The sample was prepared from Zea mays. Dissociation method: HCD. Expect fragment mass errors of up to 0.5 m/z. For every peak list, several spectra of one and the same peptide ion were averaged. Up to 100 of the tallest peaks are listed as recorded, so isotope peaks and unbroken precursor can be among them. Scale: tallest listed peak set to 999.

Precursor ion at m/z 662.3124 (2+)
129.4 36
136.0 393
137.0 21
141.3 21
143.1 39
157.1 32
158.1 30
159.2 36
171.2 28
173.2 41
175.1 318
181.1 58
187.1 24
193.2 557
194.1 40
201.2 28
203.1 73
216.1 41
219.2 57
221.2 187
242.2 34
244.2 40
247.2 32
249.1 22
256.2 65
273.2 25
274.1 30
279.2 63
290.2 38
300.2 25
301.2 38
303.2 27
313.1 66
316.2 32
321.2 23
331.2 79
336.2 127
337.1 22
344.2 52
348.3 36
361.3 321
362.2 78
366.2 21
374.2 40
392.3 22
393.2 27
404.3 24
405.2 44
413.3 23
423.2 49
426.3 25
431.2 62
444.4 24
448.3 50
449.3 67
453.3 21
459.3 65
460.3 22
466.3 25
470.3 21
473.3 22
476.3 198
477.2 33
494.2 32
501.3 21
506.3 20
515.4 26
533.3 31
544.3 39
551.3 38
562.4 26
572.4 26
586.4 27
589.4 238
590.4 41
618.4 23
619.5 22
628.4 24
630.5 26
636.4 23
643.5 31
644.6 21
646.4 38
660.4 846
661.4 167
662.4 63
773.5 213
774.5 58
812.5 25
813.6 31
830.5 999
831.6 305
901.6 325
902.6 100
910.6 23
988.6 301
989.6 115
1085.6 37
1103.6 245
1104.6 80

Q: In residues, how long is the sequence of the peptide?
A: Number of residues: 13.

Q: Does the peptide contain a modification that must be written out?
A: Negative.

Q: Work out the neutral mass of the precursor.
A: By the relation M = (m/z − 1.00728) × 2, M is 1322.610 Da.

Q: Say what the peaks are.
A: 830.5 is y8; 193.2 is a2; 136.0 is Y immonium; 901.6 is y9; 361.3 is y3; 175.1 is y1; 831.6 is y8 M+1; 988.6 is y10; 1103.6 is y11; 589.4 is y5; 773.5 is y7; 476.3 is y4 or b5-H2O; 221.2 is b2; 336.2 is b3; 989.6 is y10 M+1; 902.6 is y9 M+1; 1104.6 is y11 M+1; 362.2 is y3 M+1; 203.1 is b2-H2O; 459.3 is y4-NH3; 774.5 is y7 M+1; 344.2 is y3-NH3; 423.2 is b4; 405.2 is b4-H2O; 590.4 is y5 M+1; 290.2 is y2; 551.3 is b6; 646.4 is b7-H2O; 1085.6 is y11-H2O; 494.2 is b5; 157.1 is y1-H2O; 533.3 is b6-H2O; 572.4 is y5-NH3; 812.5 is y8-H2O; 466.3 is a5; 273.2 is y2-NH3; 460.3 is y4-NH3 M+1

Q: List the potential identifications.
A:
#1 GYDSAGIALDADR (99%)

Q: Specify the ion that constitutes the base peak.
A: The ion y8 gives the peak at m/z 830.5; it corresponds to the last 8 residues (GIALDADR), charge 1+.

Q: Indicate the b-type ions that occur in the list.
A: b2, b3, b4, b5 and b6.

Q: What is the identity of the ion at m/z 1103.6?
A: What appears at m/z 1103.6 is y11, namely the last 11 residues (DSAGIALDADR), charge 1+.

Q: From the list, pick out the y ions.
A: y1, y2, y3, y5, y7, y8, y9, y10 and y11.